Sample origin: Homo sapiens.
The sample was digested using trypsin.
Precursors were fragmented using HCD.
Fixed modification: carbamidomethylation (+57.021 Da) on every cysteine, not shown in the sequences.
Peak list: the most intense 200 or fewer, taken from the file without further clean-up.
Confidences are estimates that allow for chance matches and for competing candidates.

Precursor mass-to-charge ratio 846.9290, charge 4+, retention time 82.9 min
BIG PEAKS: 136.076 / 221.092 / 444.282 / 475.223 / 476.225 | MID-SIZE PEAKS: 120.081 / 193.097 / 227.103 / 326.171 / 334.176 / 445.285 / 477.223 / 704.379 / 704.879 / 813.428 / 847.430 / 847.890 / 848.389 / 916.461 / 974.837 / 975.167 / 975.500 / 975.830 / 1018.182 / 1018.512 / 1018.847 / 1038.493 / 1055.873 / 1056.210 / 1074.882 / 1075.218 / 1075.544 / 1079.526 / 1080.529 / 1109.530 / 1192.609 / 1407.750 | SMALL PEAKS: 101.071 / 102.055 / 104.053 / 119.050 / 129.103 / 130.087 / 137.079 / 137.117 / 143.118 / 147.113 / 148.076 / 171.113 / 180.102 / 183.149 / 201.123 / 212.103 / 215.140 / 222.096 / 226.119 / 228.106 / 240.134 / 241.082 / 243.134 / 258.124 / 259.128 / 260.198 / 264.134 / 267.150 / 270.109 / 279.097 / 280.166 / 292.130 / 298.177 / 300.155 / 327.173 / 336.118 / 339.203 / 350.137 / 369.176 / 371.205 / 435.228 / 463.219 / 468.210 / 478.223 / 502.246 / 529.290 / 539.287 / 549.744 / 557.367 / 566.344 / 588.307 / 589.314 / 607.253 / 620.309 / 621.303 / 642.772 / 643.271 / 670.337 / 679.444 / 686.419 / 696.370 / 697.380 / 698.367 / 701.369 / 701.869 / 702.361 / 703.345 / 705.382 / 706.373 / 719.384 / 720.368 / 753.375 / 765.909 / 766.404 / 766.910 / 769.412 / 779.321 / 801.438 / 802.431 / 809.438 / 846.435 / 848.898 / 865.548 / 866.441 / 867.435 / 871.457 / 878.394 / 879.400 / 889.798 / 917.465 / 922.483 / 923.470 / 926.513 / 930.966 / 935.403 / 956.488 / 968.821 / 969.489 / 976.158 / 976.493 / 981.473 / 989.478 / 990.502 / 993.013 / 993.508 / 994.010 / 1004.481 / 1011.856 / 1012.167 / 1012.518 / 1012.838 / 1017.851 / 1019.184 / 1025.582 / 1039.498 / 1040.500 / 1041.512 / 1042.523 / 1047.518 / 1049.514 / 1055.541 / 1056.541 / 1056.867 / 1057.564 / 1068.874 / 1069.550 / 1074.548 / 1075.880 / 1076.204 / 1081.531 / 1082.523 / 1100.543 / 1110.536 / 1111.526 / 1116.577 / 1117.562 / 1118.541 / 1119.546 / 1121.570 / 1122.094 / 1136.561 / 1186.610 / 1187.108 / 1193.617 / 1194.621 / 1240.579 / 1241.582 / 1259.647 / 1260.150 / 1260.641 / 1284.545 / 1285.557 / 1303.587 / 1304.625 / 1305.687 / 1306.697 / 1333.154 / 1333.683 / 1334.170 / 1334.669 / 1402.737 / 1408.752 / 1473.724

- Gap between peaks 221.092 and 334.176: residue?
  That is a gap of 113.084, so it matches leucine or isoleucine (L/I) (residue mass 113.084).

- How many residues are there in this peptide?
  The peptide has 29 residues.

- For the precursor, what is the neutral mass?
  It comes to 3383.687 Da, via (m/z − 1.00728) × 4.

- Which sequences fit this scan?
  YGLEGTVFFEEKDKPNPQLIYDDEIPSLK
Probability: 99%

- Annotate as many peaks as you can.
  101.071 (imm. Q), 102.055 (imm. E), 120.081 (imm. F), 129.103 (y1-H2O), 130.087 (y1-NH3), 136.076 (imm. Y), 137.079 (imm. Y M+1), 143.118 (int. GL-CO), 147.113 (y1), 171.113 (int. GL), 193.097 (a2), 201.123 (int. TV), 212.103 (int. PN), 215.140 (int. LE-CO), 221.092 (b2), 222.096 (b2 M+1), 226.119 (int. PQ), 243.134 (int. LE), 260.198 (y2), 279.097 (int. YD), 280.166 (int. IPS-H2O), 298.177 (int. IPS), 300.155 (int. GLE), 334.176 (b3), 339.203 (int. PQL), 435.228 (a4), 444.282 (y4), 445.285 (y4 M+1), 463.219 (b4), 557.367 (y5), 686.419 (y6), 765.909 (y13²⁺), 766.404 (y13²⁺ M+1), 766.910 (y13²⁺ M+2), 801.438 (y7), 871.457 (y15²⁺), 916.461 (y8), 917.465 (y8 M+1), 974.837 (y25³⁺), 975.167 (y25³⁺ M+1), 975.500 (y25³⁺ M+2), 975.830 (y25³⁺ M+3), 993.013 (y17²⁺), 993.508 (y17²⁺ M+1), 994.010 (y17²⁺ M+2), 1017.851 (y26³⁺), 1018.182 (y26³⁺ M+1), 1018.512 (y26³⁺ M+2), 1018.847 (y26³⁺ M+3), 1055.541 (y27³⁺), 1055.873 (y27³⁺ M+1), 1056.210 (y27³⁺ M+2), 1056.541 (y27³⁺ M+3), 1074.548 (y28³⁺), 1074.882 (y28³⁺ M+1), 1075.218 (y28³⁺ M+2), 1075.544 (y28³⁺ M+3), 1079.526 (y9), 1080.529 (y9 M+1), 1081.531 (y9 M+2), 1121.570 (y19²⁺), 1192.609 (y10), 1193.617 (y10 M+1), 1194.621 (y10 M+2), 1259.647 (y21²⁺), 1260.150 (y21²⁺ M+1), 1260.641 (y21²⁺ M+2), 1305.687 (y11), 1306.697 (y11 M+1)

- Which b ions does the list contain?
  b2, b3 and b4.